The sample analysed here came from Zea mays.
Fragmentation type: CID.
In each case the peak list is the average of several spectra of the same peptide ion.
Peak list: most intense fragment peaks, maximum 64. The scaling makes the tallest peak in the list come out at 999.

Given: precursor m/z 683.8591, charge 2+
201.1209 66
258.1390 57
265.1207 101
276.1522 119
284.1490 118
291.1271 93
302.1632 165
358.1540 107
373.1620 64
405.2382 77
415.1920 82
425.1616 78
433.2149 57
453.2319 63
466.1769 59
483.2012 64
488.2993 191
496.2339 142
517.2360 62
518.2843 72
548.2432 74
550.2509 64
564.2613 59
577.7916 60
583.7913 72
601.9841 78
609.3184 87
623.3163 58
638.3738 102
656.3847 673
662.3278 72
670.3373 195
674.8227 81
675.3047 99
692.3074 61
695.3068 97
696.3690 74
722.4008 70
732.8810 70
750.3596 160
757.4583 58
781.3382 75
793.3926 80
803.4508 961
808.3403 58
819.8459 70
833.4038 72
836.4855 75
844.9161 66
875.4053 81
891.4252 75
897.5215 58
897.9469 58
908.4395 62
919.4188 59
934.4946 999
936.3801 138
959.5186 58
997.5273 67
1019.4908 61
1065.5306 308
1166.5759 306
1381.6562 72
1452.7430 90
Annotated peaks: y2 +EK 276.1522; y4 +VL 488.2993; y6 +PA 656.3847; y7 +F 803.4508; y8 +M 934.4946; y9 +M 1065.5306; y10 +T 1166.5759; y10^2 583.7913; b2 +TV 201.1209; b3 +T 302.1632; b4 +M 433.2149; y2-H2O 258.1390; y6-H2O 638.3738; b3-H2O 284.1490; b4-H2O 415.1920
Best match: TVTMMFPAVLEK - 99%
Mods: none | Monoisotopic mass: 1365.7036 Da | Share of listed intensity explained: 52% | Species: Zea mays | Stretches of unproven order: T1-V2, P7-A8, V9-L10, E11-K12